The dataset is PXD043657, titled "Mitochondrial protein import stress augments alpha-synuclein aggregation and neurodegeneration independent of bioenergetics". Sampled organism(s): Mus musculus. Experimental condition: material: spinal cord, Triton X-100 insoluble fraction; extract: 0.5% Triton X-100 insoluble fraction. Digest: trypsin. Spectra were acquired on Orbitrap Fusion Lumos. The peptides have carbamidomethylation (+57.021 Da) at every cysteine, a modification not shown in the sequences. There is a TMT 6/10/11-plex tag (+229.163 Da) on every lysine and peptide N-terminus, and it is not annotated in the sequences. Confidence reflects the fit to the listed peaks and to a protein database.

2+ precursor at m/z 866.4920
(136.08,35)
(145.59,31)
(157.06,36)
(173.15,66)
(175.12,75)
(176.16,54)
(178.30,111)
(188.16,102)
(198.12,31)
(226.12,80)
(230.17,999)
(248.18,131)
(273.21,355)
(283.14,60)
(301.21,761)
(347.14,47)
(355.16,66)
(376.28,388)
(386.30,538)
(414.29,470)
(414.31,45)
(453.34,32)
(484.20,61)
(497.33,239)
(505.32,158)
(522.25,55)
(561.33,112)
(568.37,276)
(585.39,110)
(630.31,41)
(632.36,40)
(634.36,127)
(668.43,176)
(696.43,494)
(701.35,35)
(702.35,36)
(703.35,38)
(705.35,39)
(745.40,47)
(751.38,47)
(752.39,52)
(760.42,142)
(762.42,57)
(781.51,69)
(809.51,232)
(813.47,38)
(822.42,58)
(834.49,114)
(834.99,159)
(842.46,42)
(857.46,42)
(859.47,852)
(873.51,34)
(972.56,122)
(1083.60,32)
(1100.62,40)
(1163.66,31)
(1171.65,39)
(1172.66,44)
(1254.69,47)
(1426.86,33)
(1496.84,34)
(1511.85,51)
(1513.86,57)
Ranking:
1. AIM[Oxidation]AQLPQEEK	99%
Error: +3.0 ppm
Explained intensity: 80%
Protein: Catenin alpha-2 (Ctnna2, Q61301)
Position in protein: 670-680
Order taken from the database: none
Identified fragments: 376.28 (y1); 505.32 (y2); 634.36 (y3); 762.42 (y4); 859.47 (y5); 972.56 (y6); 1100.62 (y7); 1171.65 (y8); 301.21 (b1); 414.29 (b2); 561.33 (b3); 632.36 (b4); 760.42 (b5); 873.51 (b6); 745.40 (y4-NH3); 1083.60 (y7-NH3); 1254.69 (y9-CH4SO); 497.33 (b3-CH4SO); 568.37 (b4-CH4SO); 696.43 (b5-CH4SO); 809.51 (b6-CH4SO); 1163.66 (b9-CH4SO); 273.21 (a1); 386.30 (a2); 834.49 (parent-CH4SO(2+)); 198.12 (int(PQ-CO)); 226.12 (int(PQ)); 347.14 (int(M[Oxidation]AQ)); 355.16 (int(PQE)); 484.20 (int(PQEE)); 230.17 (tag ion); 834.99 (parent-CH4SO(2+) M+1); 1172.66 (y8 M+1)